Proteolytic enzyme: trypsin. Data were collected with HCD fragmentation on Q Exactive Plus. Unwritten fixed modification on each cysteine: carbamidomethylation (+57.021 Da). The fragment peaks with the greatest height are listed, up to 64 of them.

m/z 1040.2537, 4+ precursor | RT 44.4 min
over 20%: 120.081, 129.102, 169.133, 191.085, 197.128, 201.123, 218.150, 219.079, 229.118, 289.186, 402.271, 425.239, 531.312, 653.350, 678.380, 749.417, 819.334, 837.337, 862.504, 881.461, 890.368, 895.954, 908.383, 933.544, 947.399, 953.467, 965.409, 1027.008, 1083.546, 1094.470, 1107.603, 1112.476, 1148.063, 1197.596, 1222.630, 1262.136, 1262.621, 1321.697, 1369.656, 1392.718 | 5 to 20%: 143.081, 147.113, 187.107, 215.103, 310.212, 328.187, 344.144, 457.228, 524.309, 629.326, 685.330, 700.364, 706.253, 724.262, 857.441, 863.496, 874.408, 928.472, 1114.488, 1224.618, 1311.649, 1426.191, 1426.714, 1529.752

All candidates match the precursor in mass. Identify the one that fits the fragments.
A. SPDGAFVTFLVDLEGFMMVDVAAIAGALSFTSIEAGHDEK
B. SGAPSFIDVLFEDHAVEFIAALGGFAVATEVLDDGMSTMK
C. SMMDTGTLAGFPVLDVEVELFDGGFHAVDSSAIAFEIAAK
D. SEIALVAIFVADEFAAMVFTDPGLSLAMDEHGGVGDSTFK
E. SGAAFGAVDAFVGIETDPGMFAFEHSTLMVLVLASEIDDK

It's C: SMMDTGTLAGFPVLDVEVELFDGGFHAVDSSAIAFEIAAK. Matched b and y ion counts: 1 for A, 2 for B, 26 for C, 1 for D and 1 for E.

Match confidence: 99%
Fragment matches: {"Imm-F": 120.08, "y1-H2O": 129.10, "int AA": 143.08, "y1": 147.11, "int PV-CO": 169.13, "int DV-CO": 187.11, "a2": 191.09, "int PV": 197.13, "y2-NH3": 201.12, "int DV": 215.10, "y2": 218.15, "b2": 219.08, "int LD": 229.12, "y3": 289.19, "int PVL": 310.21, "int VLD": 328.19, "int DVE": 344.14, "y4": 402.27, "int PVLD": 425.24, "int LDVE": 457.23, "int PVLDV": 524.31, "y5": 531.31, "int PVLDVE": 653.35, "y6": 678.38, "b7-H2O": 706.25, "b7": 724.26, "y7": 749.42, "b8-H2O": 819.33, "b8": 837.34, "y8": 862.50, "b9-H2O": 890.37, "y18++": 895.95, "b9": 908.38, "y9": 933.54, "b10-H2O": 947.40, "y19++": 953.47, "b10": 965.41, "y20++": 1027.01, "y21++": 1083.55, "b11-H2O": 1094.47, "y11": 1107.60, "b11": 1112.48, "y22++": 1148.06, "y23++": 1197.60, "y12": 1222.63, "y25++": 1311.65, "y13": 1321.70, "y14": 1392.72}